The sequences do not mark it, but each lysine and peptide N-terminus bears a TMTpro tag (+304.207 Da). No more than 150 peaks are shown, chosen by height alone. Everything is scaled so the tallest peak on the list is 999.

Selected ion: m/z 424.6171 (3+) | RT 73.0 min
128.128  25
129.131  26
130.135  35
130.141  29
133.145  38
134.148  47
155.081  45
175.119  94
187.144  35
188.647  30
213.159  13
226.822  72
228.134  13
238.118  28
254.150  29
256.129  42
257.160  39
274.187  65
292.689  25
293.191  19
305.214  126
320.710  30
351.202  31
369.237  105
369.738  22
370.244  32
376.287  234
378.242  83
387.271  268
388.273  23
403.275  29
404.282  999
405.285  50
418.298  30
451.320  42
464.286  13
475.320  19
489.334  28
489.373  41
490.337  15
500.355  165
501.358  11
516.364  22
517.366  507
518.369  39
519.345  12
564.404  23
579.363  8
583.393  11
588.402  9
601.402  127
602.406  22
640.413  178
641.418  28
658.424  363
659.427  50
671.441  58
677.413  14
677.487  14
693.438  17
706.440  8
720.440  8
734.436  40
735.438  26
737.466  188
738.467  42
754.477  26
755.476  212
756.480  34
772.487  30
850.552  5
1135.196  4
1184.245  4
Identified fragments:
175.119: y1 +R
274.187: y2 +V
387.271: y3 +I
500.355: y4 +I
601.402: y5 +T
658.424: y6 +G
755.476: y7 +P
378.242: y7^2
404.282: b1 +V
517.366: b2 +L
671.441: b4 +PG
772.487: b5 +T
257.160: y2-NH3
583.393: y5-H2O
292.689: y5-NH3^2
640.413: y6-H2O
320.710: y6-H2O^2
737.466: y7-H2O
369.237: y7-H2O^2
850.552: y8-H2O
754.477: b5-H2O
376.287: a1
489.373: a2
155.081: int PG
213.159: int IV
238.118: int PGT-H2O
256.129: int PGT
305.214: intact tag
128.128: reporter ion
129.131: reporter ion
130.135: reporter ion
130.141: reporter ion
133.145: reporter ion
134.148: reporter ion
293.191: y5-NH3^2 iso1
369.738: y7-H2O^2 iso1
388.273: y3 iso1
405.285: b1 iso1
501.358: y4 iso1
518.369: b2 iso1
602.406: y5 iso1
641.418: y6-H2O iso1
659.427: y6 iso1
738.467: y7-H2O iso1
756.480: y7 iso1
Call: VLPGTIIVR
Est. probability: 99%
Mods: only the fixed ones | Mass error: -0.2 ppm | Explained intensity: 88% | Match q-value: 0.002 | Order not shown by the fragments: none

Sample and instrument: Species: Bdellovibrio bacteriovorus HD100. Conditions of this sample: strain: HD100 and K-12 MG1655; material: cell pellet; genotype: wild type; medium: Ca/HEPES buffer. The digesting enzyme was trypsin. Instrument used: Orbitrap Fusion Lumos.